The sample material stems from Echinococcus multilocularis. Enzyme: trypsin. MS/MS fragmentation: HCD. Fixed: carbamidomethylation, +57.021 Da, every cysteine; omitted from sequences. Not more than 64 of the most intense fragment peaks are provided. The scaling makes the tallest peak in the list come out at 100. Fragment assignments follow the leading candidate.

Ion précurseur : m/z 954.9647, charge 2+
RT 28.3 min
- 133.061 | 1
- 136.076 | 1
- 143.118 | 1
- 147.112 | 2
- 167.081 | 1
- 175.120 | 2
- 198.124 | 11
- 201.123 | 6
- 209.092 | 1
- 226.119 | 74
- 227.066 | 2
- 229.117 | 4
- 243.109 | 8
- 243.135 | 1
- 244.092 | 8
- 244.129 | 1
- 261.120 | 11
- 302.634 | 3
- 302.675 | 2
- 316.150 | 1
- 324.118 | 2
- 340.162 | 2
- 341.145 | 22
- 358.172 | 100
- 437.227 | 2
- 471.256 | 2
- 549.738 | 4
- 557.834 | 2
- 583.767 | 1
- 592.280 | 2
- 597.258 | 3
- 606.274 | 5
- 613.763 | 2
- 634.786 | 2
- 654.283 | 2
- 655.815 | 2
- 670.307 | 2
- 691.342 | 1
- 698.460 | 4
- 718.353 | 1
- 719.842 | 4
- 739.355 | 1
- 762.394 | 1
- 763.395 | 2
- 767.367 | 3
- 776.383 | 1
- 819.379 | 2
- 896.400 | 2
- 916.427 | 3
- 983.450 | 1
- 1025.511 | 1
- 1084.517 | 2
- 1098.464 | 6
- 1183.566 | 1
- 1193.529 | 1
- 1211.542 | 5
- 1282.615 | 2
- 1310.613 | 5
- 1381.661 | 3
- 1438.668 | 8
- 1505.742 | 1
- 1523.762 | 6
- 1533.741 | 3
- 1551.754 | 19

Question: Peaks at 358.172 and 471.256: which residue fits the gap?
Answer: Peak-to-peak difference 113.084; matches leucine or isoleucine (L/I), residue mass 113.084.

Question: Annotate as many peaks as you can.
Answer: y1 at 133.061; y2 at 261.120; y3 at 358.172; y4 at 471.256; b4 at 437.227; b5 at 597.258; b6 at 654.283; b7 at 767.367; b8 at 896.400; b9 at 983.450; b10 at 1098.464; b10²⁺ at 549.738; b11 at 1211.542; b11²⁺ at 606.274; b12 at 1310.613; b12²⁺ at 655.815; b13 at 1381.661; b13²⁺ at 691.342; b14 at 1438.668; b14²⁺ at 719.842; b15 at 1551.754; b15²⁺ at 776.383; y2-H2O at 243.109; y2-NH3 at 244.092; y3-H2O at 340.162; y3-NH3 at 341.145; b11-H2O at 1193.529; b15-H2O at 1533.741; a12 at 1282.615; a15 at 1523.762; PQ-CO internal at 198.124; DI-CO internal at 201.123; PQ internal at 226.119; DI internal at 229.117; IE internal at 243.135; SDI internal at 316.150

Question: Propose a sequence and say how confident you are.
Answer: GKNHCGIESDIVAGIPQN (firm)

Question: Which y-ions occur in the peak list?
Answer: y1, y2, y3 and y4.